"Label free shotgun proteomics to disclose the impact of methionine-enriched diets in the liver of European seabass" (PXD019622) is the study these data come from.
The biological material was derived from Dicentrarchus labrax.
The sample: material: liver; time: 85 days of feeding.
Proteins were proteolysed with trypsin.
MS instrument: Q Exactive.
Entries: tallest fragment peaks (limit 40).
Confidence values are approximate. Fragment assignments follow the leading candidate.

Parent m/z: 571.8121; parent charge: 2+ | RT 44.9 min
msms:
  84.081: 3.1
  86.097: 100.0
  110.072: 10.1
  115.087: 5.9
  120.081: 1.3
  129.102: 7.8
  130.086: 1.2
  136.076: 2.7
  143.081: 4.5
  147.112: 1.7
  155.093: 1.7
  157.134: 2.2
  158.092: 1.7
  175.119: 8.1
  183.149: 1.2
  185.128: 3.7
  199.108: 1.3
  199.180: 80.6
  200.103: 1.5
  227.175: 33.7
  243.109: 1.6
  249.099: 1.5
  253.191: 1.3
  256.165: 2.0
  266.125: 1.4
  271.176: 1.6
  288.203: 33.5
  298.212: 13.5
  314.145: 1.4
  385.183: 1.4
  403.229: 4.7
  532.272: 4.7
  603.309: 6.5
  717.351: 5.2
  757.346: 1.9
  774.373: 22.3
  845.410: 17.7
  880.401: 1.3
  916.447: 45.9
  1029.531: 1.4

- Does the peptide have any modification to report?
  No, none.

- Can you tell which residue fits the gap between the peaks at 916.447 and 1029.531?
  The gap equals 113.084 and corresponds to leucine or isoleucine (L/I), which has a residue mass of 113.084.

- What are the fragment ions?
  y1 175.119, y2 288.203, y3 403.229, y4 532.272, y5 603.309, y6 717.351, y7 774.373, y8 845.410, y9 916.447, y10 1029.531, b2 227.175, b3 298.212, y1-NH3 158.092, y2-NH3 271.176, y7-NH3 757.346, a2 199.180, int(AA-CO) 115.087, int(AA) 143.081, int(IA-CO) 157.134, int(IA) 185.128, int(AAG) 200.103, int(AGN) 243.109, int(IAA) 256.165, int(AAGN) 314.145, immonium L/I 86.097

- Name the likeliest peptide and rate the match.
  LIAAGNAEDLR
P(correct): 99%
Other candidates: none close

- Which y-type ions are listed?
  y1, y2, y3, y4, y5, y6, y7, y8, y9 and y10.

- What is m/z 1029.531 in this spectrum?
  m/z 1029.531 is y10: the last 10 residues (IAAGNAEDLR), charge 1+.